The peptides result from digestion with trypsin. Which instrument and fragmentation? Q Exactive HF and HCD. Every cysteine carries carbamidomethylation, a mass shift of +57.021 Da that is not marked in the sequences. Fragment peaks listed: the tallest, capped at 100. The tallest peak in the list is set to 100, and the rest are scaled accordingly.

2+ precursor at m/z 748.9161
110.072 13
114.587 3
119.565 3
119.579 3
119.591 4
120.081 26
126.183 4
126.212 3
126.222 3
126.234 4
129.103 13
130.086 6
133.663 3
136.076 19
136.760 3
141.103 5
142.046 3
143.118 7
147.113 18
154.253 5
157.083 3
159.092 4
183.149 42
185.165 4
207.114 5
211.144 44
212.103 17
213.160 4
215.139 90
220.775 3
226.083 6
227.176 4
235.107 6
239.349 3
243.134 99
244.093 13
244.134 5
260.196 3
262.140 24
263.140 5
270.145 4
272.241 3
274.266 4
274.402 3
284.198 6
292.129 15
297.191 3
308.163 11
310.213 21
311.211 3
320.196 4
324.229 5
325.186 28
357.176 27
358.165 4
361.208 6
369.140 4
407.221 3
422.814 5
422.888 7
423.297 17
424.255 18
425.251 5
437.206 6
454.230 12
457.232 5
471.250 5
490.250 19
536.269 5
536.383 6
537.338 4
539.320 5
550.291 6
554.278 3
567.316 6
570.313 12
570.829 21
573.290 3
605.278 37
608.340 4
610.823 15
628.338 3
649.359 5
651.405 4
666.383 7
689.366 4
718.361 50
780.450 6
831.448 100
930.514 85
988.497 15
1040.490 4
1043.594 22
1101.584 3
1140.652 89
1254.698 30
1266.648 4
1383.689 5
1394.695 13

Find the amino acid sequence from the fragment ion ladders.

Precursor neutral mass is 1495.818 Da (m/z 748.9161, charge state 2+).

y ladder from the C-terminus, baseline water + proton = 19.018:
y1 147.113: +128.095 = K
y2 262.140: +115.027 = D
y3 361.208: +99.068 = V
y4 490.250: +129.042 = E
y5 605.278: +115.028 = D
y6 718.361: +113.083 = L/I
y7 831.448: +113.087 = L/I
y8 930.514: +99.066 = V
y9 1043.594: +113.080 = L/I
y10 1140.652: +97.058 = P
y11 1254.698: +114.046 = N
Subtract the last y ion from the whole peptide (MH+): 242.13 = a gap, perhaps E + L/I, or K + N

From a start of one proton (1.007), the b ions read from the N-terminal end:
b2 243.134: +242.127 = a gap, perhaps E + L/I, or K + N
b3 357.176: +114.042 = N
b4 454.230: +97.054 = P
b5 567.316: +113.086 = L/I
b6 666.383: +99.067 = V

The steps fix <242.127>NPLVLLDEVDK, where a mass stands for residues that they leave open. Mass does not tell L from I, so L stands for either.

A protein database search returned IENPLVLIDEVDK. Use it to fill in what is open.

IE weighs 242.127, for the gap of 242.127.
Calculated mass 1495.813 Da; observed 1495.818 Da.

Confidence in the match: secure
Fragment assignments:
129.103 y1-H2O+
130.086 y1-NH3+
147.113 y1+
183.149 internal-PL-CO
185.165 internal-LV-CO
211.144 internal-PL
212.103 internal-NP
213.160 internal-LV
215.139 a2+
226.083 internal-EN-H2O
227.176 internal-LI
243.134 b2+
244.093 internal-EN
262.140 y2+
310.213 internal-PLV
325.186 internal-NPL
357.176 b3+
361.208 y3+
407.221 y7-H2O++
423.297 internal-PLVL
424.255 internal-NPLV
437.206 b4-NH3+
454.230 b4+
457.232 internal-IDEV
490.250 y4+
536.383 internal-PLVLI
539.320 a5+
550.291 b5-NH3+
567.316 b5+
570.829 y10++
605.278 y5+
649.359 b6-NH3+
651.405 internal-PLVLID
666.383 b6+
718.361 y6+
831.448 y7+
930.514 y8+
1043.594 y9+
1140.652 y10+
1254.698 y11+